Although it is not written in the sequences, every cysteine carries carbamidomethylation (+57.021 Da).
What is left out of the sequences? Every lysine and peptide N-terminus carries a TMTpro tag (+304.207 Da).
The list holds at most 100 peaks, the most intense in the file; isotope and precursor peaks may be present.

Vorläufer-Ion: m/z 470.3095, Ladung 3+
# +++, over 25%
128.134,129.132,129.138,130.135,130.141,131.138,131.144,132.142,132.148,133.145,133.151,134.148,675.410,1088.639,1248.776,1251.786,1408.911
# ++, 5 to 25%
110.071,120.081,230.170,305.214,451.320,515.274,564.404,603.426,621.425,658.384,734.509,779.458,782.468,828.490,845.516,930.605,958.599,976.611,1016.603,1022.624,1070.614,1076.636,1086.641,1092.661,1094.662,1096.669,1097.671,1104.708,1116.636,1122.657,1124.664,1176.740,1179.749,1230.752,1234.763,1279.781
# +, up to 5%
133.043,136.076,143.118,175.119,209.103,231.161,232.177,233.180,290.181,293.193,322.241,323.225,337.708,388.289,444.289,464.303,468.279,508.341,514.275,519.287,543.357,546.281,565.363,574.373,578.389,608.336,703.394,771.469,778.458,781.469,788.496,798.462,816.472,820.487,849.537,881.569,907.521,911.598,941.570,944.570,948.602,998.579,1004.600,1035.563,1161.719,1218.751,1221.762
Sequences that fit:
#1 RVDIGLK - uncertain, 50%
#2 RVDLGIK - uncertain, 50%
The sequence fits with Ile and with Leu.
Precursor neutral mass: 1407.907 Da
Peak identities (best match):
128.134	reporter ion
129.132	reporter ion
129.138	reporter ion
131.138	reporter ion
130.135	reporter ion
132.148	reporter ion
130.141	reporter ion
1408.911	prec
133.145	reporter ion
134.148	reporter ion
132.142	reporter ion
133.151	reporter ion
131.144	reporter ion
675.410	b3
451.320	y1
658.384	b3-17
621.425	y3
930.605	a6
734.509	y4
958.599	b6
828.490	b5-17
305.214	whole tag
845.516	b5
564.404	y2
543.357	b2-17
771.469	b4-17
948.602	y6
849.537	y5
788.496	b4
231.161	b1(2+)
941.570	b6-17
464.303	prec-18(3+)

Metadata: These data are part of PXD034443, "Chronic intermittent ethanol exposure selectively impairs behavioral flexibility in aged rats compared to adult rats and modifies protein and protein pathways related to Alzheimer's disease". Material from Rattus norvegicus was analysed. Sample conditions: material: hippocampus; time: aged (70 weeks old at start); tmt mix: ethanol gavage and water gavage rats; fraction: 13. Enzyme used for proteolysis: trypsin. Acquisition was done on Q Exactive HF.